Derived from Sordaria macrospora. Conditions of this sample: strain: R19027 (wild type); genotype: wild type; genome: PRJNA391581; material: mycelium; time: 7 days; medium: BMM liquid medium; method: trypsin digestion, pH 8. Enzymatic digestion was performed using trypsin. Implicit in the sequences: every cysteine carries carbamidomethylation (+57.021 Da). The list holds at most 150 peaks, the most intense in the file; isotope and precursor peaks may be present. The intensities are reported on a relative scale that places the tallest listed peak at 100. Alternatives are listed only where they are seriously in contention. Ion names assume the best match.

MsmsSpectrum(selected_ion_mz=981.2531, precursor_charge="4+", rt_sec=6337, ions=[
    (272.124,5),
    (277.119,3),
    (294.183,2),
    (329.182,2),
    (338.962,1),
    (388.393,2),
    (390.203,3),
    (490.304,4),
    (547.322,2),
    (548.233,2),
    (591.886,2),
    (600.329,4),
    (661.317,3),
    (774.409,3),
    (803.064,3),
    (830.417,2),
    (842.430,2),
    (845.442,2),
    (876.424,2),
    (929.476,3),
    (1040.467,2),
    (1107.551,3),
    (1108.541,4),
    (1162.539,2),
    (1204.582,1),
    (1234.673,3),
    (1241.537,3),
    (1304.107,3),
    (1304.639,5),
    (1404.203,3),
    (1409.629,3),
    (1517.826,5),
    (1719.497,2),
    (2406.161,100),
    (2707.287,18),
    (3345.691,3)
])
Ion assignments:
- 600.329: y6
- 830.417: y8 +TE
- 929.476: y9 +V
- 2406.161: y23
- 2707.287: y26 +TSI
- 272.124: b3 +DGV
- 548.233: b5 +FE
- 661.317: b6 +L
- 774.409: b7 +L
- 277.119: FE internal
- 329.182: ASAV internal
- 390.203: FEL internal
Interpretation: DGVFELLIASAVTSIPSEGGDIGKDTEYKVTEGPLEGK
Confidence in the match: 60%
Measured neutral mass: 3920.983 Da